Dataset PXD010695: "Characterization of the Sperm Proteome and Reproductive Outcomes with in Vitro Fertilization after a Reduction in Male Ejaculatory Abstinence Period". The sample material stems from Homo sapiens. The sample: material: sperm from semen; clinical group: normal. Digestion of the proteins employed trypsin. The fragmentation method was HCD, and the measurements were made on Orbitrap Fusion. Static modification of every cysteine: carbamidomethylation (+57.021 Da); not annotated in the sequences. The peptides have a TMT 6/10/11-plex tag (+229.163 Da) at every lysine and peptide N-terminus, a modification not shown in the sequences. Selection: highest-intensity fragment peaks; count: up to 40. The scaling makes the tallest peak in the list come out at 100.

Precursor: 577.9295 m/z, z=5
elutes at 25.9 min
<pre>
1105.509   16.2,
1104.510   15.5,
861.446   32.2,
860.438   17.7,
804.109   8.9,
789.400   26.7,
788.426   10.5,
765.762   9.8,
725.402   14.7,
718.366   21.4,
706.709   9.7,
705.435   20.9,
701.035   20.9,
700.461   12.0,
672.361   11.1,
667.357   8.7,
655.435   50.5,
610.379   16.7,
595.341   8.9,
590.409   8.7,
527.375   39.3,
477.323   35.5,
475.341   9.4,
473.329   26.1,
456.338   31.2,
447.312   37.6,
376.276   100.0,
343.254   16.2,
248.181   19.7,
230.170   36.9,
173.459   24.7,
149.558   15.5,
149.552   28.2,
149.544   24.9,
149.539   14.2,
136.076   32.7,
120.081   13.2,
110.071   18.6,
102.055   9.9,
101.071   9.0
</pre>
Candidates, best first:
1. ILAQITGTEHLKESEADNTK | 90%
Formula: C117[13C]12H216N29[15N]3O41
Monoisotopic mass: 2884.6114 Da
Matched intensity: 41%
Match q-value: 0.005
Source protein: PDZ and LIM domain protein 5 (PDLIM5, Q96HC4)
Residues: 285-304
Organism: Homo sapiens
Fragment assignments:
- 376.276: y1
- 477.323: y2
- 706.709: y15^3
- 343.254: b1
- 456.338: b2
- 527.375: b3
- 655.435: b4
- 765.762: b17^3
- 101.071: imm(Q)
- 102.055: imm(E)
- 110.071: imm(H)
- 230.170: tag ion